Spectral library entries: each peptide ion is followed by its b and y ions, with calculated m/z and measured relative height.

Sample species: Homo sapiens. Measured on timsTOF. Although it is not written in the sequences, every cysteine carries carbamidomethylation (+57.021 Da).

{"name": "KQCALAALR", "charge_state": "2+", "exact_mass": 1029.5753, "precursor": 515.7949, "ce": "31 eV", "x": [257.161,359.240,430.277,488.229,543.361,614.398,774.429,902.488], "i": [47,44,54,42,52,85,100,78], "ann": ["b2","y3","y4","b4","y5","y6","y7","y8"]}

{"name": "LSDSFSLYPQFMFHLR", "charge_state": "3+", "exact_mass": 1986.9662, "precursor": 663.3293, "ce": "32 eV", "x": [316.150,403.182,425.262,538.279,572.330,619.811,637.283,676.353,703.371,719.869,750.367,836.919,850.439,894.432,913.430,937.948,978.498,1075.551,1238.614], "i": [11,90,69,64,73,100,95,79,23,94,35,31,10,95,60,68,100,89,29], "ann": ["b3","b4","y3","y8 2+","y4","y9 2+","b6","y10 2+","y5","y11 2+","b7","y13 2+","y6","y14 2+","b8","y15 2+","y7","y8","y9"]}

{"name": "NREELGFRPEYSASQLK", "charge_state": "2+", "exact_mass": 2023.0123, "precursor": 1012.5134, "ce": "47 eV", "x": [529.237,546.325,796.420,846.410,1002.512,1022.515,1228.607], "i": [100,86,66,45,92,67,55], "ann": ["b4","y5","y7","b7","b8","y9","b10"]}

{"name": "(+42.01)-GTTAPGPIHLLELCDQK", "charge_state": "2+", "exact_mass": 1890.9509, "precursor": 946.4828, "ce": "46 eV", "x": [275.171,302.135,373.172,550.229,663.313,792.356,874.442,905.440,987.526,1018.524,1100.610,1155.583,1268.667,1365.719,1422.741,1502.767,1519.794,1617.794], "i": [100,15,55,31,24,25,21,28,28,20,22,22,50,13,24,6,14,6], "ann": ["y2","b3","b4","y4","y5","y6","b9","y7","b10","y8","b11","y9","y10","y11","y12","b14","y13","b15"]}

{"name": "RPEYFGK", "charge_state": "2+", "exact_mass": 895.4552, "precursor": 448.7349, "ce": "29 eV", "x": [254.161,351.203,383.204,546.267,643.309,693.336,740.361,750.357], "i": [73,67,62,90,18,100,24,74], "ann": ["b2","y3","b3","b4","y5","b5","y6","b6"]}

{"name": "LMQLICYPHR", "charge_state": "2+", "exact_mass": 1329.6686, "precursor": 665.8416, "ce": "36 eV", "x": [245.132,373.190,409.231,572.294,732.325,845.409,958.493,1086.551], "i": [57,100,89,32,30,41,50,16], "ann": ["b2","b3","y3","y4","y5","y6","y7","y8"]}

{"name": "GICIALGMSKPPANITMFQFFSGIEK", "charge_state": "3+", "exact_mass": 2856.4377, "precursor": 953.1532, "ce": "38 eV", "x": [515.265,685.370,827.430,903.443,913.961,1031.538,1102.557], "i": [84,62,49,27,100,58,22], "ann": ["b5","b7","y7","b9","y16 2+","b10","y9"]}

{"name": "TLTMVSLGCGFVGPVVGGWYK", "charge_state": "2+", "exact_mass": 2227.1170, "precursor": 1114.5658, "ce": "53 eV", "x": [310.176,316.187,447.227,496.255,546.296,553.277,610.298,633.328,709.367,803.433,905.488,962.509,963.464,1061.578,1167.554,1482.720], "i": [58,54,38,36,38,46,42,55,62,30,43,100,54,43,54,50], "ann": ["y2","b3","b4","y3","b5","y4","y5","b6","y6","b8","y8","y9","b9","y10","b11","y14"]}

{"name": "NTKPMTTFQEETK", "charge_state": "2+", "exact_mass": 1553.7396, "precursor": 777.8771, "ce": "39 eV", "x": [216.098,344.193,673.334,774.381,983.468,1114.509,1178.551,1211.561], "i": [62,60,28,92,53,24,100,10], "ann": ["b2","b3","b6","b7","y8","y9","b10","y10"]}

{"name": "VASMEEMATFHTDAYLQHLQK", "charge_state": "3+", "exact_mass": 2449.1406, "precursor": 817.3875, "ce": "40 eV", "x": [258.145,389.185,653.373,677.349,766.457,801.407,902.446,966.967,1000.557,1031.489,1097.009,1216.632,1335.571,1353.691], "i": [38,52,59,51,35,69,20,57,39,100,52,49,36,42], "ann": ["b3","b4","y5","y11 2+","y6","y13 2+","y15 2+","y16 2+","y8","y17 2+","y18 2+","y10","b12","y11"]}

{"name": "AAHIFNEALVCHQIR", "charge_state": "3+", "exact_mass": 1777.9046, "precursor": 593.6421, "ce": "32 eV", "x": [280.140,357.179,393.224,416.262,427.711,463.255,540.293,553.320,620.317,654.336,693.851,713.351,750.393,783.378,812.420,854.416,854.441,925.504,967.500,996.541,1386.695], "i": [25,45,27,20,23,24,10,16,37,14,62,100,38,15,9,20,9,14,19,12,20], "ann": ["b3","y5 2+","b4","y3","b8 2+","y7 2+","b5","y4","y10 2+","b6","y11 2+","y5","y12 2+","b7","y6","b8","y14 2+","y7","b9","y8","y11"]}

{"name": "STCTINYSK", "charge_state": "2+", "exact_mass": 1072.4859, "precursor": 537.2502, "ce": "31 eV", "x": [397.208,450.165,511.251,563.249,624.335,725.383,885.413,986.461], "i": [56,28,84,33,25,100,43,22], "ann": ["y3","b4","y4","b5","y5","y6","y7","y8"]}

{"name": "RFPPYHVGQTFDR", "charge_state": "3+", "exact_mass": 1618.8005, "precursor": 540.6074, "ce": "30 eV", "x": [304.177,399.706,401.230,437.214,498.282,538.262,592.304,658.823,661.346,666.321,723.342,723.352,798.405,822.410,959.469], "i": [44,59,44,27,31,12,36,24,100,26,66,66,16,39,23], "ann": ["b2","b6 2+","b3","y3","b4","y4","b10 2+","y11 2+","b5","y5","y6","b12 2+","b6","y7","y8"]}